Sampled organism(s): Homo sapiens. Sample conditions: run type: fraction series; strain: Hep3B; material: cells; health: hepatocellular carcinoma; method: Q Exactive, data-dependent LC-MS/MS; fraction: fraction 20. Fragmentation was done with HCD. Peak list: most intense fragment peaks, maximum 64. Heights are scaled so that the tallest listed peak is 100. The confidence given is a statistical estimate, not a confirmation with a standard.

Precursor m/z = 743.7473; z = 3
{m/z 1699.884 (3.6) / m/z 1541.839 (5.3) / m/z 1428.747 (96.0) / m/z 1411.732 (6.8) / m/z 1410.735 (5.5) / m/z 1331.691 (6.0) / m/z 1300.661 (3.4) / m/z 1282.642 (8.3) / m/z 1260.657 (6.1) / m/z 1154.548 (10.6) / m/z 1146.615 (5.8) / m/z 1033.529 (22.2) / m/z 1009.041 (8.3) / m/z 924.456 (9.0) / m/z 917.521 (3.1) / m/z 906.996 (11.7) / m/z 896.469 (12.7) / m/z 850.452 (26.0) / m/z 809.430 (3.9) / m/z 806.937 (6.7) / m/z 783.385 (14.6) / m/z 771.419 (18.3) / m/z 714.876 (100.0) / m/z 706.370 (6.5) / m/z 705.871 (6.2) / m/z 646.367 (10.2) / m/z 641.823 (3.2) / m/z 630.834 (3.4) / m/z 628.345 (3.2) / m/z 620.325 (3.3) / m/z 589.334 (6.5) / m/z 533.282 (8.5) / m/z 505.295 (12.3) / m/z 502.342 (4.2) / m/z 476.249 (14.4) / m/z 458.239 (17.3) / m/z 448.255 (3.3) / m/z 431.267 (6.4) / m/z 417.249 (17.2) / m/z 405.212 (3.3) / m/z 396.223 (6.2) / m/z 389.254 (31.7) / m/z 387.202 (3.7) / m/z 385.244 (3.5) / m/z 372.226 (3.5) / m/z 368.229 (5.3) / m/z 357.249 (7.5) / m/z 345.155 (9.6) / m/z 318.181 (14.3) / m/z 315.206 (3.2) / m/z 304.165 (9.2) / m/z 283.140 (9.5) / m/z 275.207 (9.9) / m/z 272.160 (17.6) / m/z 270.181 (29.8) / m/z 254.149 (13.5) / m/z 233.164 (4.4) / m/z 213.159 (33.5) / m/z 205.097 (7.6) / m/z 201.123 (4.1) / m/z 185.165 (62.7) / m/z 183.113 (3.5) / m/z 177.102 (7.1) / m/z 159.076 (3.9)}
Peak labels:
  275.21 y2
  505.30 y4
  620.33 y5
  783.39 y6
  896.47 y7
  1033.53 y8
  1146.62 y9
  1260.66 y10
  630.83 y10++
  1331.69 y11
  1428.75 y12
  714.88 y12++
  1541.84 y13
  771.42 y13++
  806.94 y14++
  1699.88 y15
  850.45 y15++
  907.00 y16++
  1009.04 y18++
  213.16 b2
  270.18 b3
  417.25 b4
  1410.74 y12-H2O
  1411.73 y12-NH3
  705.87 y12-H2O++
  706.37 y12-NH3++
  185.17 a2
  389.25 a4
  159.08 int(SA)
  177.10 int(GF-CO)
  183.11 int(IS-H2O)
  201.12 int(IS)
  205.10 int(GF)
  254.15 int(ISA-H2O)
  272.16 int(ISA)
  283.14 int(PAN)
  304.17 int(VGF)
  318.18 int(GFI)
  385.24 int(ISAI)
  396.22 int(IPAN)
  405.21 int(GFIS)
  533.28 int(PANIH)
  646.37 int(PANIHI)
Leading candidate: LVGFISAIPANIHIYDTEKK
Estimated probability: 99%
Also possible: none
Modifications: none; Chemical formula: C104H165N25O29; Precursor error: -0.2 ppm; Cleavages seen: 16 of 19; From protein: Glycylpeptide N-tetradecanoyltransferase 1 (NMT1, P30419); Protein positions: 222-241; Taxon: Homo sapiens; Neutral mass: 2228.220 Da; Order not shown by the fragments: L1-V2, T17-E18